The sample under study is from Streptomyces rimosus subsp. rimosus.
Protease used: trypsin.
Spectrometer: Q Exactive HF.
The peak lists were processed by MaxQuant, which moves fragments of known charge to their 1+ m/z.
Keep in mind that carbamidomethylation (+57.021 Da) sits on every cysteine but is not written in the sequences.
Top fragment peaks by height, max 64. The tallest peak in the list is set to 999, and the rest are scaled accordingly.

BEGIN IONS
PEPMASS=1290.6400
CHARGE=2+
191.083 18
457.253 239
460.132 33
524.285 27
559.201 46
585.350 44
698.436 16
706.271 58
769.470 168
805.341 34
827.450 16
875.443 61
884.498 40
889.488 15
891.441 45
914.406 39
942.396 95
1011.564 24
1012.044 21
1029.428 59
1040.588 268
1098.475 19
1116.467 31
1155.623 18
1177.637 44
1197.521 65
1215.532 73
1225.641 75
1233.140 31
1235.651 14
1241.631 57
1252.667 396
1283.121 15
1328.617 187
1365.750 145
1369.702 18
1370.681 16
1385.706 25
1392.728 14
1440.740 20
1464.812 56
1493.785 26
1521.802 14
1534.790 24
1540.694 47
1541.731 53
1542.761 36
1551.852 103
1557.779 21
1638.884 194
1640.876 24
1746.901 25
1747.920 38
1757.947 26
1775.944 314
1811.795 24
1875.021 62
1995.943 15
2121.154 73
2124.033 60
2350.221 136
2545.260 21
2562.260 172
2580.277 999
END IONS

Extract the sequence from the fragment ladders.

For precursor m/z 1290.6400 and charge 2+: neutral mass 2579.265 Da.

y ladder as read from the C-terminus, with water plus a proton (19.018) as the base:
y ion 457.253: +438.235 = residues not identified by this step
y ion 585.350: +128.097 = K
y ion 698.436: +113.086 = L/I
y ion 769.470: +71.034 = A
y ion 884.498: +115.028 = D
y ion 1040.588: +156.090 = a gap (could be R, or G + V, in either order)
y ion 1155.623: +115.035 = D
y ion 1252.667: +97.044 = P
y ion 1365.750: +113.083 = L/I
y ion 1464.812: +99.062 = V
y ion 1551.852: +87.040 = S
y ion 1638.884: +87.032 = S
y ion 1775.944: +137.060 = H
y ion 1875.021: +99.077 = V
y ion 2121.154: +246.133 = a gap (could be F + V, in either order)
y ion 2350.221: +229.067 = a gap (could be D + N, in either order)
Difference between MH+ and the last y ion: 230.05 = a gap consistent with D + D

b series, N-terminal residue first, counted from a proton (1.007):
b ion 460.132: +459.125 = residues not identified by this step
b ion 559.201: +99.069 = V
b ion 706.271: +147.070 = F
b ion 805.341: +99.070 = V
b ion 942.396: +137.055 = H
b ion 1029.428: +87.032 = S
b ion 1116.467: +87.039 = S
b ion 1215.532: +99.065 = V
b ion 1328.617: +113.085 = L/I
b ion 1540.694: +212.077 = a gap (could be D + P, in either order)
b ion 1995.943: +455.249 = residues not identified by this step
b ion 2124.033: +128.090 = K
The whole peptide (MH+ - H2O) lies 438.23 above the last b ion, matching residues not identified by this step

Together the steps give [230.05 Da][229.067 Da]VFVHSSVLPD[156.090 Da]DALK[438.235 Da], with each open stretch written as its mass. Any L could be I.

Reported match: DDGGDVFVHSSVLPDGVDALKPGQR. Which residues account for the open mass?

230.05 = DD (calculated 230.054)
229.067 = GGD (calculated 229.070)
156.090 = GV (calculated 156.090)
438.235 = PGQR (calculated 438.234)
Whole peptide: calculated 2579.262 Da, measured 2579.265.

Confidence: 0.99
Labelled peaks: 457.253 y4; 585.350 y5; 698.436 y6; 769.470 y7; 884.498 y8; 1040.588 y10; 1155.623 y11; 1252.667 y12; 1365.750 y13; 1464.812 y14; 1551.852 y15; 1638.884 y16; 1775.944 y17; 1875.021 y18; 2121.154 y20; 2350.221 y23; 1233.140 y24^2+; 460.132 b5; 559.201 b6; 706.271 b7; 805.341 b8; 942.396 b9; 1029.428 b10; 1116.467 b11; 1215.532 b12; 1328.617 b13; 1540.694 b15; 1995.943 b20; 2124.033 b21; 1235.651 y12-17; 1757.947 y17-18; 1197.521 b12-18; 914.406 a9; 2580.277 precursor